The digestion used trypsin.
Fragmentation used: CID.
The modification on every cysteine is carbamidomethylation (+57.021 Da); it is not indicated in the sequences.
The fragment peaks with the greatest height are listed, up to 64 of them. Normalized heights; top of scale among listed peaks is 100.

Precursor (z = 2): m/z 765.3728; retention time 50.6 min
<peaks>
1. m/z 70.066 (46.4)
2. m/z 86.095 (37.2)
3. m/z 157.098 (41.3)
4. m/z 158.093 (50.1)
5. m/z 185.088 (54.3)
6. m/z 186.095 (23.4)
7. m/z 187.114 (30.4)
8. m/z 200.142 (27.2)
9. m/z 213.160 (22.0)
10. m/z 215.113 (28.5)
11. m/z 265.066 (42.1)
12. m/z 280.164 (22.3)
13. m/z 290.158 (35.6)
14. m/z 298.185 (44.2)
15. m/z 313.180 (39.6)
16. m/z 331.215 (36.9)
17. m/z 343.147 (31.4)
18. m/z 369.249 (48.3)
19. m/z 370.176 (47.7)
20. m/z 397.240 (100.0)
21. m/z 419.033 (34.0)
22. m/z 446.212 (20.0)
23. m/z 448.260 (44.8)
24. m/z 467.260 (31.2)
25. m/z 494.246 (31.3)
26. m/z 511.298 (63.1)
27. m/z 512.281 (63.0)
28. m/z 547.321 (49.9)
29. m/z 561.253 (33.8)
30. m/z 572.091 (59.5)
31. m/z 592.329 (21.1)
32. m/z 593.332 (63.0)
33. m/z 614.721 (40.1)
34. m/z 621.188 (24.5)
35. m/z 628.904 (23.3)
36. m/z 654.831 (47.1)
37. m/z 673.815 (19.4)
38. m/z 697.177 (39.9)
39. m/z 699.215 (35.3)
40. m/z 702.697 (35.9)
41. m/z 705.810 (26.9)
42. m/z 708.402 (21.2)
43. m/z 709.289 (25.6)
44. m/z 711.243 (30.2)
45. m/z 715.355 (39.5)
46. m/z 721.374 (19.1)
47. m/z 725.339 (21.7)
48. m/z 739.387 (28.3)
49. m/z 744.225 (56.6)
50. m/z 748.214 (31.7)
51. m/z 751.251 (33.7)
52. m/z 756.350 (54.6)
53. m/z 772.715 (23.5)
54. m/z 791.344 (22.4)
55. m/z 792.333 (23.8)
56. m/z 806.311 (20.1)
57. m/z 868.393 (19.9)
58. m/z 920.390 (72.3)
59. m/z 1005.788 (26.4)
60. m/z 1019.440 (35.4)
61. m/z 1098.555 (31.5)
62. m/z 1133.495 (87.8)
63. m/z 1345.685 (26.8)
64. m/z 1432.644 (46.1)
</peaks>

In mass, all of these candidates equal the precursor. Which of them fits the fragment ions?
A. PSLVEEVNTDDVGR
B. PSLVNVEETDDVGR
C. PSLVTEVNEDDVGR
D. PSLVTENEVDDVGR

Answer: B, PSLVNVEETDDVGR.

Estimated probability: 0.99
Fragment assignments:
70.066  imm P
86.095  imm L/I
157.098  a2
158.093  y1-NH3
185.088  b2
215.113  y2-NH3
280.164  b3-H2O
331.215  y3
397.240  b4
511.298  b5
561.253  y5
592.329  b6-H2O
593.332  b6-NH3
721.374  b7-H2O
739.387  b7
756.350  precursor-H2O(2+)
791.344  y7
920.390  y8
1019.440  y9
1133.495  y10
1345.685  y12